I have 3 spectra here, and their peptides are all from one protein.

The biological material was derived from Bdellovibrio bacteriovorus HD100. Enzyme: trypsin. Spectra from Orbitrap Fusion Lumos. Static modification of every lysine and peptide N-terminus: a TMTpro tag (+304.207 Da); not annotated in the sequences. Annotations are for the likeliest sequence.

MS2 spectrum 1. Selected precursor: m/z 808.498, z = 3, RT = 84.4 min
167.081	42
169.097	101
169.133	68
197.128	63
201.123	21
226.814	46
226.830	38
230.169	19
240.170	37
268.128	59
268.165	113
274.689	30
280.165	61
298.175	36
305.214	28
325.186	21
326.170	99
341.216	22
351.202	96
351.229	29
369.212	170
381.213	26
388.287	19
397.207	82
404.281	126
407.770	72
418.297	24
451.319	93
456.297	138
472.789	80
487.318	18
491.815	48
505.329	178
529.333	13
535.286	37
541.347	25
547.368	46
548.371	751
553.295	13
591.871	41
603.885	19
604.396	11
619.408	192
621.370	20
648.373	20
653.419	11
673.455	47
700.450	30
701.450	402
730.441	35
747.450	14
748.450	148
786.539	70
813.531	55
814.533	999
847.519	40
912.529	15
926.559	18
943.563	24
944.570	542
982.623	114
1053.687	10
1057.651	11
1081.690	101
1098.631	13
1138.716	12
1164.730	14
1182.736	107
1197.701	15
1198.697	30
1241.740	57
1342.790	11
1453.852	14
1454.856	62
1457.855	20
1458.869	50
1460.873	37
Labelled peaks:
int PA 169.10
int PV-CO 169.13
int PV 197.13
int VT 201.12
int PAV 268.17
y2^2+ 274.69
int TPV-H2O 280.17
int TPV 298.18
whole tag 305.21
int PVE 326.17
int PAVT 369.21
int PVEA 397.21
b1 404.28
y1 451.32
y6^2+ 472.79
b2-H2O 487.32
b2 505.33
y7^2+ 529.33
y2 548.37
int PAVTPS 553.30
y3 619.41
y9^2+ 621.37
a4 673.46
b4 701.45
y4-H2O 730.44
y4 748.45
a5 786.54
b5 814.53
y5 847.52
y6-H2O 926.56
y6 944.57
b7 982.62
y7 1057.65
b8 1081.69
b9-H2O 1164.73
b9 1182.74
y9 1241.74
y10 1342.79
Suggested sequence: VTPVIPAVTPSIPVEAPK
Posterior probability: 0.99
Runners-up: none

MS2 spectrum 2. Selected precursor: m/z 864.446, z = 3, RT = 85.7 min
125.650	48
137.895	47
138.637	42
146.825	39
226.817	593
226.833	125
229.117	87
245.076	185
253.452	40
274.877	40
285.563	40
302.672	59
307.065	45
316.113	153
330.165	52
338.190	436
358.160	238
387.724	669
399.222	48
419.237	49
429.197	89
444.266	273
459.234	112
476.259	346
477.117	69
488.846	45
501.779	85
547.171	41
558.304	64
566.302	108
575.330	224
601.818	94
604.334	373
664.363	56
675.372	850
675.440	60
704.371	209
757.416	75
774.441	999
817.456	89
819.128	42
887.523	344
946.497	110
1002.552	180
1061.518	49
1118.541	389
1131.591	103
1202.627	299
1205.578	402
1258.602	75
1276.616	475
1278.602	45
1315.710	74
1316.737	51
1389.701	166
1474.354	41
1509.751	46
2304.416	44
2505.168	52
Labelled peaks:
int LD 229.12
int DE 245.08
int DEA 316.11
int LDE 358.16
int AVLD 399.22
y3 419.24
int LDEA 429.20
y4-NH3 459.23
y4 476.26
y5-NH3 558.30
y5 575.33
b3 604.33
b4 675.37
y6 704.37
b5-NH3 757.42
b5 774.44
y7 817.46
b6 887.52
y8 946.50
b7 1002.55
y9 1061.52
y10 1118.54
b8 1131.59
b9 1202.63
y11 1205.58
y12-H2O 1258.60
y12 1276.62
b10 1315.71
y13 1389.70
Suggested sequence: NGQAVLDEAIASGDEIEVGPFR
Posterior probability: 0.99
Runners-up: none

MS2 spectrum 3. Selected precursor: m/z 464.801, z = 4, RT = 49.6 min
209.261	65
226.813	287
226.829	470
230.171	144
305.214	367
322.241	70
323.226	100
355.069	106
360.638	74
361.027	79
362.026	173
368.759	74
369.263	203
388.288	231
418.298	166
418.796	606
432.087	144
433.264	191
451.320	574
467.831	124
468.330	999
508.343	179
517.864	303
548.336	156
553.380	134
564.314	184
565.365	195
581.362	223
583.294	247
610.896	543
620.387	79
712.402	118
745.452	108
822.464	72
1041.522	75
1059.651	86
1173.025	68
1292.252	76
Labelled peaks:
whole tag 305.21
b1^2+ 369.26
b2^2+ 418.80
y1 451.32
b3^2+ 468.33
b4^2+ 517.86
y2-NH3 548.34
b5^2+ 553.38
y2 565.37
b6^2+ 610.90
y5 822.46
Suggested sequence: KVVVADANK
Posterior probability: 0.99
Runners-up: none

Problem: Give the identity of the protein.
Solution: Hypothetical abductin-like protein (Bd0834, Q6MPL5).

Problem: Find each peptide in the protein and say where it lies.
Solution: NGQAVLDEAIASGDEIEVGPFR (71-92), VTPVIPAVTPSIPVEAPK (145-162), KVVVADANK (426-434).

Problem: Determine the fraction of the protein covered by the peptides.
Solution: Sequence coverage: 49/707 residues, 7%.